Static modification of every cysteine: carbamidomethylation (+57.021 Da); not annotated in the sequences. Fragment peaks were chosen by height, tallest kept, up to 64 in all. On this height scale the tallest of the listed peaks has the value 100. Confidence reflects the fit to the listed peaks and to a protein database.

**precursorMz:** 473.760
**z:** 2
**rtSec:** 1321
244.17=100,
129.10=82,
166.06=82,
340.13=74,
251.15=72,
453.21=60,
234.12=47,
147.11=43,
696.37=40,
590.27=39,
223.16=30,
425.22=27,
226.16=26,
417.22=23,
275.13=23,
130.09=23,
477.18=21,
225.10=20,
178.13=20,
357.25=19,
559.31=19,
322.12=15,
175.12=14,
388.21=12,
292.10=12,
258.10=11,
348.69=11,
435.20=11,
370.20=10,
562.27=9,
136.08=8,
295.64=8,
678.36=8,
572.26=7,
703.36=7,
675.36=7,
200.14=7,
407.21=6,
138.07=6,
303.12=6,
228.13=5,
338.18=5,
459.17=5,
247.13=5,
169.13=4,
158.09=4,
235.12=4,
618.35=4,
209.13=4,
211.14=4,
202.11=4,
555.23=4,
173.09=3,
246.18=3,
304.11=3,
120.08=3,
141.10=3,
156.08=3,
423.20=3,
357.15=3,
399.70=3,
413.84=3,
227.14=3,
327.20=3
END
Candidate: IHHSDLPK
How sure: high
Modifications: none
Explained intensity: 71%
Bond coverage: 6 of 7
Protein match: Bifunctional 2-aminoethylphosphonate cytidylyltransferase/aminotransferase (pntC, Q73MU2)
Residues whose order the peaks leave open: S4-D5
Annotated peaks:
| m/z | ion |
|---|---|
| 129.10 | y1-H2O |
| 130.09 | y1-NH3 |
| 147.11 | y1 |
| 211.14 | int LP |
| 223.16 | a2 |
| 225.10 | int HS |
| 226.16 | y2-H2O |
| 227.14 | y2-NH3 |
| 244.17 | y2 |
| 247.13 | int HH-CO |
| 251.15 | b2 |
| 275.13 | int HH |
| 295.64 | b5 2+ |
| 322.12 | int HSD-H2O |
| 340.13 | int HSD |
| 348.69 | y6 2+ |
| 357.25 | y3 |
| 370.20 | b3-H2O |
| 388.21 | b3 |
| 417.22 | y7 2+ |
| 453.21 | int HSDL |
| 477.18 | int HHSD |
| 559.31 | y5 |
| 562.27 | a5 |
| 572.26 | b5-H2O |
| 590.27 | b5 |
| 675.36 | a6 |
| 678.36 | y6-H2O |
| 696.37 | y6 |
| 703.36 | b6 |

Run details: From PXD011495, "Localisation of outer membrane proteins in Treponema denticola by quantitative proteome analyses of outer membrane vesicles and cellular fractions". Taxon: Treponema denticola ATCC 35405. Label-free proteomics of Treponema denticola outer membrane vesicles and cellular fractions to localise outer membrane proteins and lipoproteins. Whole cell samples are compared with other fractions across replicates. Recorded for this sample: strain: ATCC 35405. The digest was prepared with trypsin. Fragmentation by HCD; spectra measured on Q Exactive.